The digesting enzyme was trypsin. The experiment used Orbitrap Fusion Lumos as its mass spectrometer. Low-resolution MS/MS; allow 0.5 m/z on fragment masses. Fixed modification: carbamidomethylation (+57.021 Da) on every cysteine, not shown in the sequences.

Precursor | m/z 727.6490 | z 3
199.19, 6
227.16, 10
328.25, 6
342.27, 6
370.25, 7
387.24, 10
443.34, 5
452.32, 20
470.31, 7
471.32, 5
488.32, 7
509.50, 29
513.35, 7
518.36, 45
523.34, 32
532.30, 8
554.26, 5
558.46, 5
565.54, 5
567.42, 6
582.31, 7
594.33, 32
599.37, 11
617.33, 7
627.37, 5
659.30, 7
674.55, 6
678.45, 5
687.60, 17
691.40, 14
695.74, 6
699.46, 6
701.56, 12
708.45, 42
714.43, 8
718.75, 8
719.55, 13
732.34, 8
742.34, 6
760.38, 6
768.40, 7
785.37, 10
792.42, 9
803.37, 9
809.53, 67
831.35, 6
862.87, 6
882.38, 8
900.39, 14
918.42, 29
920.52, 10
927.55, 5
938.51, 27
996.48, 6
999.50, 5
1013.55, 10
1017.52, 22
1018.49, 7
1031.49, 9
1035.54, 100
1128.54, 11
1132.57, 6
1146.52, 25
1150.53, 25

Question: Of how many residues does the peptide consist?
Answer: Number of residues: 21.

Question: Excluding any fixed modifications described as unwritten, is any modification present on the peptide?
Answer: No, none.

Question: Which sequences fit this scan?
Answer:
* GGSNATEDADIDPETNAAYNR - very strong, 99%

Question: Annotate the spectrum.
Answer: 452.32 -> y3 +YNR, 523.34 -> y4 +A, 594.33 -> y5 +A, 708.45 -> y6 +N, 809.53 -> y7 +T, 938.51 -> y8 +E, 1035.54 -> y9 +P, 518.36 -> y9²⁺, 1150.53 -> y10 +D, 387.24 -> b5, 488.32 -> b6 +T, 617.33 -> b7 +E, 732.34 -> b8 +D, 803.37 -> b9 +A, 918.42 -> b10 +D, 1031.49 -> b11 +I, 1146.52 -> b12 +D, 691.40 -> y6-NH3, 792.42 -> y7-NH3, 920.52 -> y8-H2O, 1017.52 -> y9-H2O, 1132.57 -> y10-H2O, 370.25 -> b5-NH3, 599.37 -> b7-H2O, 714.43 -> b8-H2O, 900.39 -> b10-H2O, 1013.55 -> b11-H2O, 1128.54 -> b12-H2O, 785.37 -> b9-H2O or b16-H2O²⁺

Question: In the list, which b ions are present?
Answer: b5, b6, b7, b8, b9, b10, b11 and b12.

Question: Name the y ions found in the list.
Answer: y3, y4, y5, y6, y7, y8, y9 and y10.

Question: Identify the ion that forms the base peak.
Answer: The identity of the m/z 1035.54 peak is y9: the last 9 residues (PETNAAYNR), charge 1+.